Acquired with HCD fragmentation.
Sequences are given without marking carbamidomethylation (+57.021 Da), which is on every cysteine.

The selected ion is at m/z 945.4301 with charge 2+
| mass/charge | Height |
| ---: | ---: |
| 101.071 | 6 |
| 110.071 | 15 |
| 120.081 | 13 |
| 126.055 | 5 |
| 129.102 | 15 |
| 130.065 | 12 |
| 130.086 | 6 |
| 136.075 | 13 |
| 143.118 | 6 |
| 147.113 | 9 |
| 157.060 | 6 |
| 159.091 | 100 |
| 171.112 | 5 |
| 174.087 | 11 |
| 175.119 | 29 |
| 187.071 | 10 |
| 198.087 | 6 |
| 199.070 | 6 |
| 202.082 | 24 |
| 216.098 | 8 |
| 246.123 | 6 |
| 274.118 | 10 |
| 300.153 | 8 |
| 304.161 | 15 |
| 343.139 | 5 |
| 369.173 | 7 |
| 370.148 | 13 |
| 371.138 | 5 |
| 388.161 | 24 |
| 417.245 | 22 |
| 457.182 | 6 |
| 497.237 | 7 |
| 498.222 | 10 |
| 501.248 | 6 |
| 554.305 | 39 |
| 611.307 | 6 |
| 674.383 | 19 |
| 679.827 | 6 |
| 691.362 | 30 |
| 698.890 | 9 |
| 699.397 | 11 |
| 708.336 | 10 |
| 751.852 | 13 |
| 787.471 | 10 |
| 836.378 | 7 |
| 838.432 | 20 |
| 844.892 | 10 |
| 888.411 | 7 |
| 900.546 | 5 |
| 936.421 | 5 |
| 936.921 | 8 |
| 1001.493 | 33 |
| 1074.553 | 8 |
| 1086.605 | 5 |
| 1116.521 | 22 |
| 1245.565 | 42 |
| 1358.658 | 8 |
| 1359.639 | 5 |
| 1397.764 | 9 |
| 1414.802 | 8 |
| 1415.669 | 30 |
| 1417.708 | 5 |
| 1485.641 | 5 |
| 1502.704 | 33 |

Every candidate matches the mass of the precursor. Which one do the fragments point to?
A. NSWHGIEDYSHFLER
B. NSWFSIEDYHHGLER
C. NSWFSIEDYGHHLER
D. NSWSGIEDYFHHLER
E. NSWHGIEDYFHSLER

D, NSWSGIEDYFHHLER.

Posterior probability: 99%
Identified fragments: 175.119 is y1 | 304.161 is y2 | 417.245 is y3 | 554.305 is y4 | 691.362 is y5 | 838.432 is y6 | 1001.493 is y7 | 501.248 is y7++ | 1116.521 is y8 | 1245.565 is y9 | 1358.658 is y10 | 679.827 is y10++ | 1415.669 is y11 | 708.336 is y11++ | 1502.704 is y12 | 751.852 is y12++ | 844.892 is y13++ | 888.411 is y14++ | 202.082 is b2 | 388.161 is b3 | 836.378 is y13-NH3++ | 370.148 is b3-H2O | 371.138 is b3-NH3 | 457.182 is b4-H2O | 174.087 is a2 | 936.421 is prec-H2O++ | 936.921 is prec-NH3++ | 143.118 is GI-CO internal | 171.112 is GI internal | 246.123 is SW-CO internal | 274.118 is SW internal | 300.153 is GIE internal | 110.071 is immonium H | 120.081 is immonium F | 136.075 is immonium Y | 159.091 is immonium W